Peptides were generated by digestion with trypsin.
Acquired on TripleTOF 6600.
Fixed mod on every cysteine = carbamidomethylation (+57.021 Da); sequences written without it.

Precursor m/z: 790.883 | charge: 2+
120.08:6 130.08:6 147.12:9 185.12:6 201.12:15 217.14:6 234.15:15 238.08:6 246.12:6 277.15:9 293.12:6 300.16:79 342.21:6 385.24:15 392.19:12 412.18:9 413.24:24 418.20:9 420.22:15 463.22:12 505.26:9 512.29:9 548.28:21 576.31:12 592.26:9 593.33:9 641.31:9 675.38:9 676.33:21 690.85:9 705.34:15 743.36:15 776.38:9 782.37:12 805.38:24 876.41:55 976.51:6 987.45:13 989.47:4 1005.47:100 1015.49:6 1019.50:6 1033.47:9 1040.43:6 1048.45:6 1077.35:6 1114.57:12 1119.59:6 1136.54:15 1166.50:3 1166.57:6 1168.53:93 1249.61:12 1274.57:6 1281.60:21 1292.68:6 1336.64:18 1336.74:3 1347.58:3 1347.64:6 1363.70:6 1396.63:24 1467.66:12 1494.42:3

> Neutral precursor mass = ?
1579.751 Da, obtained as 2 × (m/z − 1.00728).

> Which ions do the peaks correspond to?
y1-NH3 = 130.08; b2 = 185.12; y2 = 234.15; b3 = 300.16; a4 = 385.24; b4 = 413.24; y3 = 420.22; internal ADLY = 463.22; y4 = 548.28; b5 = 576.31; y10^2 = 641.31; y5 = 676.33; b6 = 705.34; b7 = 776.38; p-NH3^2 = 782.37; y6 = 805.38; y7 = 876.41; y8-H2O = 987.45; y8 = 1005.47; b9-H2O = 1015.49; b9 = 1033.47; y9 = 1168.53; y10 = 1281.60; b11 = 1347.64; y11 = 1396.63; y12 = 1467.66

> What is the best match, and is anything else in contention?
LADLYEAEQQWSK (99%)

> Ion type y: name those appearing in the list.
y2, y3, y4, y5, y6, y7, y8, y9, y10, y11 and y12.

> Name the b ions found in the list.
b2, b3, b4, b5, b6, b7, b9 and b11.

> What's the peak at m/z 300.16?
Ion: b3. m/z: 300.16. Corresponds to the first 3 residues (LAD), charge 1+.

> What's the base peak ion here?
mz=1005.47; ion=y8; description=the last 8 residues (EAEQQWSK), charge 1+